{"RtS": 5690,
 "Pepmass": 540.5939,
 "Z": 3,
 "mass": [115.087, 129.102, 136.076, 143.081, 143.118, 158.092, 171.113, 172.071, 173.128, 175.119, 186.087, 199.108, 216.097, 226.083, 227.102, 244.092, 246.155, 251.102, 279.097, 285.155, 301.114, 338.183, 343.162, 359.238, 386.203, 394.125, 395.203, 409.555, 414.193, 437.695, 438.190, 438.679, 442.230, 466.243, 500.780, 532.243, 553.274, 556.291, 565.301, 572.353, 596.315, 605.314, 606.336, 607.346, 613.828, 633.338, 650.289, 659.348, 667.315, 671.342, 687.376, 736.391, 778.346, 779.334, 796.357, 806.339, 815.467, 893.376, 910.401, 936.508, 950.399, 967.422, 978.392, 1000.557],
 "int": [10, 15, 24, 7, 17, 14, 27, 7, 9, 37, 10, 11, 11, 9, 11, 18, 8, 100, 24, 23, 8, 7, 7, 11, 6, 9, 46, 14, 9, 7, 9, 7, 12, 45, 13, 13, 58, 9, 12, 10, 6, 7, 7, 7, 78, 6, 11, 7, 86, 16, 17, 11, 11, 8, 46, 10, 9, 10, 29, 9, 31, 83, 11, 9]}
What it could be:
#1 DYDPEANKDNVLAR (confident)
Modified residues: none | Theoretical neutral mass: 1618.7587 Da | Bonds covered: 10 of 13 | Precursor neutral mass: 1618.760 Da
Ion assignments:
ion	m/z
a2	251.102
y11++	613.828
y1	175.119
immonium Y	136.076
b2	279.097
y6	687.376
y12++	671.342
y11+++	409.555
y1-NH3	158.092
y9++	500.780
y10++	565.301
internal DNVL	442.230
y3	359.238
y5	572.353
b3	394.125
y9	1000.557
y7	815.467
y10-H2O++	556.291
y2	246.155
y11-NH3++	605.314

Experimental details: Sample details: organism: Synechococcus; treatment: cyanophage infection. Enzymatic digestion was performed using trypsin. For these measurements the instrument was Q Exactive and fragmentation was done by HCD.